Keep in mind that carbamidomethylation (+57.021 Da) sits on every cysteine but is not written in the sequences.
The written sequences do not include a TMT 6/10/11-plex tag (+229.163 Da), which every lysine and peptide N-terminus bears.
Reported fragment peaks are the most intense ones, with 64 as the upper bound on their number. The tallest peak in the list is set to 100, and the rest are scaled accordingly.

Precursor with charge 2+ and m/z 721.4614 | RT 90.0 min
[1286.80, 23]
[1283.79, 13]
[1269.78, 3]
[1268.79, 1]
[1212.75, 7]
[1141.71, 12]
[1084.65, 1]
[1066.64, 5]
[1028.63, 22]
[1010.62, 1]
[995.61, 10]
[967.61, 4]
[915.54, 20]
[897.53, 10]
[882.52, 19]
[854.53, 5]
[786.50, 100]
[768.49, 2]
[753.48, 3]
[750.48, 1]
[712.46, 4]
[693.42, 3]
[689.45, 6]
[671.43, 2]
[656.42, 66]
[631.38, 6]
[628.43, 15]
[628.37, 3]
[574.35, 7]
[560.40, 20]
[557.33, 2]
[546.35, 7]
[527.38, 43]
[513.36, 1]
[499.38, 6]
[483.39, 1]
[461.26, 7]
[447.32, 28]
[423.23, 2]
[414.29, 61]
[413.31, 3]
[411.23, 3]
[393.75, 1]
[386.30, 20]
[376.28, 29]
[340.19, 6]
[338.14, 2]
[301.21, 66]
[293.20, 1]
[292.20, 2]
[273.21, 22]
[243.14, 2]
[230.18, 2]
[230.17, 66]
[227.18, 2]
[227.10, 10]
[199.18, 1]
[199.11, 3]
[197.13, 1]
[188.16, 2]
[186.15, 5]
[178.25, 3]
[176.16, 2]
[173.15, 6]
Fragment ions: 376.28 y(1); 447.32 y(2); 560.40 y(3); 689.45 y(4); 786.50 y(5); 393.75 y(5)(2+); 915.54 y(6); 1028.63 y(7); 1141.71 y(8); 301.21 b(1); 414.29 b(2); 527.38 b(3); 656.42 b(4); 753.48 b(5); 882.52 b(6); 995.61 b(7); 1066.64 b(8); 671.43 y(4)-H2O; 768.49 y(5)-H2O; 897.53 y(6)-H2O; 1010.62 y(7)-H2O; 273.21 a(1); 386.30 a(2); 499.38 a(3); 628.43 a(4); 854.53 a(6); 967.61 a(7); 712.46 precursor-H2O(2+); 199.11 internal EP-CO; 199.18 internal IL-CO; 227.10 internal EP; 227.18 internal IL; 243.14 internal LE; 340.19 internal LEP; 411.23 internal PEIA; 230.17 tag ion
Peptide call: AILEPEIAK
Probability: 99%
Modified residues: only the fixed ones; Matched intensity: 86%; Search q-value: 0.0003; From protein: Corrinoid protein DSY3155 (DSY3155, Q24SP8); Termini: one end was not made by the enzyme

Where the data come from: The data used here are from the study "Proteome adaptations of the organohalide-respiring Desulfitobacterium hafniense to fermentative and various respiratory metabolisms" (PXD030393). The sample was obtained from Desulfitobacterium hafniense DCB-2. Conditions of this sample: strain: DCB-2; material: cells; extract: OFF-Gel peptide fraction; fraction: 02. Peptides were generated by digestion with trypsin. How were the spectra acquired? On Orbitrap Fusion Lumos, using HCD.